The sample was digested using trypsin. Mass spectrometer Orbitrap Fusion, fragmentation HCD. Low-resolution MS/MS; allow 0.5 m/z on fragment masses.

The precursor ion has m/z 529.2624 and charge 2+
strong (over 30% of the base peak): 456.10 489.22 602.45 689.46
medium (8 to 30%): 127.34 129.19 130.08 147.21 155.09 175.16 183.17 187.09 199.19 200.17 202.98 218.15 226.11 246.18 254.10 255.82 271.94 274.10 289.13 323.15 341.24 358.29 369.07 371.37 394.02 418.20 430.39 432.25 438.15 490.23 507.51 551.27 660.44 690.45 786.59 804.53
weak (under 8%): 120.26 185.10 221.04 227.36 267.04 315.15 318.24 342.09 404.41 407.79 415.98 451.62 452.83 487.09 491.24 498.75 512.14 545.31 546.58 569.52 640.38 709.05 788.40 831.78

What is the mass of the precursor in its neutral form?
1056.510 Da, i.e. (m/z − 1.00728) × 2.

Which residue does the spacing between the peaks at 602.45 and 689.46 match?
Subtraction gives 87.01, which matches the residue mass of serine (S) (87.03).

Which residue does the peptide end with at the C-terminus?
Lysine (K)

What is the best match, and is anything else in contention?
{"(pyro)-QAADSIAEAAK": 0.99}

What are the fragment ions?
- 489.22: y5
- 602.45: y6
- 689.46: y7
- 456.10: b5
- 438.15: b5-H2O or y9++
- 369.07: b4
- 418.20: y4
- 289.13: y3
- 218.15: y2
- 147.21: y1
- 155.09: a2
- 226.11: a3
- 690.45: y7 M+1
- 804.53: y8
- 254.10: b3
- 490.23: y5 M+1
- 341.24: a4
- 183.17: b2
- 551.27: b6-H2O
- 640.38: b7

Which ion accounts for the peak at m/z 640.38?
m/z: 640.38 | Ion: b7 | Description: the first 7 residues (QAADSIA), charge 1+

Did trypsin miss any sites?
Missed sites: 0.

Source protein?
Small ribosomal subunit protein uS2 (rpsB, A9W4G3), residues 76 to 86.